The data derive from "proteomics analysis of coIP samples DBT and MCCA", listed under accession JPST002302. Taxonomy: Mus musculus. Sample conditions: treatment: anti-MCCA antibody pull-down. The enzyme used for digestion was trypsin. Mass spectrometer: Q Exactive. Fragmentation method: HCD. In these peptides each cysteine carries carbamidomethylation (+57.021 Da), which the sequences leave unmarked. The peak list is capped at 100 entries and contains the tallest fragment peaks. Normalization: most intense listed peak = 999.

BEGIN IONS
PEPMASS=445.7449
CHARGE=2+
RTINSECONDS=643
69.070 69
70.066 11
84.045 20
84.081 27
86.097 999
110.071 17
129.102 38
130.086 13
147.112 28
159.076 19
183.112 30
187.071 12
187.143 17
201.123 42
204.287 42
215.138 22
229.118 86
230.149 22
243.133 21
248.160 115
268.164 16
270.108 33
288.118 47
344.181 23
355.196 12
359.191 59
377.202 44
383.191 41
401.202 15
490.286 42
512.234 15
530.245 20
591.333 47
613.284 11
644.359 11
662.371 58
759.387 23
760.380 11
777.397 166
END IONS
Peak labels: [(147.112, "y1"), (248.160, "y2"), (377.202, "y3"), (490.286, "y4"), (591.333, "y5"), (662.371, "y6"), (777.397, "y7"), (229.118, "b2"), (401.202, "b4"), (129.102, "y1-18"), (130.086, "y1-17"), (230.149, "y2-18"), (359.191, "y3-18"), (644.359, "y6-18"), (759.387, "y7-18"), (383.191, "b4-18"), (201.123, "a2"), (159.076, "internal N[Deamidated]A-28"), (187.071, "internal N[Deamidated]A"), (187.143, "internal TL-28"), (215.138, "internal TL"), (243.133, "internal LE"), (270.108, "internal N[Deamidated]AT-18"), (288.118, "internal N[Deamidated]AT"), (344.181, "internal TLE"), (84.045, "imm E-18"), (84.081, "imm K-17"), (86.097, "imm L/I")]
Call: IN[Deamidated]ATLETK 0.99
Modifications: deamidation on N2 | Calculated mass: 889.4757 Da | Backbone bonds with an ion: 7 of 7 | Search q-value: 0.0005 | Precursor neutral mass: 889.475 Da